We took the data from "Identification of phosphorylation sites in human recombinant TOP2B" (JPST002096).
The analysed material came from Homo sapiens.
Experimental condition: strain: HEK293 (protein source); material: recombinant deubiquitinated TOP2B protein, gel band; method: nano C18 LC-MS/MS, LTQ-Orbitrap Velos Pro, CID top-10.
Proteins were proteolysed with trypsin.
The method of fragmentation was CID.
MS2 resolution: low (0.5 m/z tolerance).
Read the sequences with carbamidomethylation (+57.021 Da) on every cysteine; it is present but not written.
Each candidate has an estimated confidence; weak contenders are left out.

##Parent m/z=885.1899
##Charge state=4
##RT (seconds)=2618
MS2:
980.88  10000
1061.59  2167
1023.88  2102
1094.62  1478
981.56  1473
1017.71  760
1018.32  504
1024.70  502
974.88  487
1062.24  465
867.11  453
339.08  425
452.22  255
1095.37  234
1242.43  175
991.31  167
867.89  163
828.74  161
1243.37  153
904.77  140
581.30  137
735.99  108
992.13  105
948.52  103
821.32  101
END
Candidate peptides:
* EQVLEPMLN[Deamidated]GTDKTPALISDYKEYHTDTTVK, 0.40
* EQVLEPMLNGTDKTPALISDYKEYHTDTTVK as its M+1 isotope, 0.05
The extra dalton could be deamidation or an isotope peak.
Observed mass: 3536.730 Da
Interpreted peaks (best match): 980.88 = y26+++, 1061.59 = y28+++, 1023.88 = y27+++, 1094.62 = b10-H2O or y29+++, 867.11 = y23+++, 339.08 = b3-H2O, 452.22 = b4-H2O